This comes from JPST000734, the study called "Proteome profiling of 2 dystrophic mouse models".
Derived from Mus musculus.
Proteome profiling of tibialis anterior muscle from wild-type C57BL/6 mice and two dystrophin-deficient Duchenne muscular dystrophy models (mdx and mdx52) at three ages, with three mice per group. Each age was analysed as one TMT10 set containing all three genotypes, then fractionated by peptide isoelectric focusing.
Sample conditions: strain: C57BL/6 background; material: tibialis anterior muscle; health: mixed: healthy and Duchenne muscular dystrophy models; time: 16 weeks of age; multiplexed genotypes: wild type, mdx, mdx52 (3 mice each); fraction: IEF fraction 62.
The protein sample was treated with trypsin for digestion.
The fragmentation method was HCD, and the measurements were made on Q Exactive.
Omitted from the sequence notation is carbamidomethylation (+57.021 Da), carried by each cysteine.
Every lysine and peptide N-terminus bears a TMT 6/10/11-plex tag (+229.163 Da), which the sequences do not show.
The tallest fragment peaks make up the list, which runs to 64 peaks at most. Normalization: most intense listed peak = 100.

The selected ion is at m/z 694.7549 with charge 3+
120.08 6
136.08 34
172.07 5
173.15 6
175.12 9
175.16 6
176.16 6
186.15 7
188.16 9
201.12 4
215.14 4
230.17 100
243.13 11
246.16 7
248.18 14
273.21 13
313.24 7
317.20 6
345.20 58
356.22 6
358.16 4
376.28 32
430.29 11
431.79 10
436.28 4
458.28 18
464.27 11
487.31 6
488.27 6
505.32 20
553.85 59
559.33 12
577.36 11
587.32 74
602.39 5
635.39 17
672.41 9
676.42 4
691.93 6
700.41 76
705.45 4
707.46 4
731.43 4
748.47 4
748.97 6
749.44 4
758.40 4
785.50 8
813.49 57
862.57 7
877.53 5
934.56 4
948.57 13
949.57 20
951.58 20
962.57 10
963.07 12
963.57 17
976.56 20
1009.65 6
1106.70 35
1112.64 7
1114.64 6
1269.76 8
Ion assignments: whole tag (230.17), b4 (700.41), b3 (587.32), y5++ (553.85), b1 (345.20), b5 (813.49), y5 (1106.70), imm Y (136.08), y1 (376.28), y2 (505.32), b6 (976.56), b2 (458.28), y6++ (635.39), a6 (948.57), a3 (559.33), a2 (430.29), int. LE (243.13), y3++ (431.79), a4 (672.41), a5 (785.50), y6 (1269.76), y3 (862.57), a1 (317.20), imm F (120.08), int. LEL (356.22), y8++ isotope (748.97), y2-H2O (487.31), y4 (1009.65), y7++ (691.93), int. PFK (602.39), int. PFKE (731.43), int. LE-CO (215.14), y8++ (748.47)
Proposed sequence: DLELLYPFKEK, 99%
Modified residues: only the fixed ones; Monoisotopic mass: 2081.2381 Da; Error: +2.3 ppm; Matched intensity: 75%; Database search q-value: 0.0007; Taxon: Mus musculus; Order not shown by the fragments: none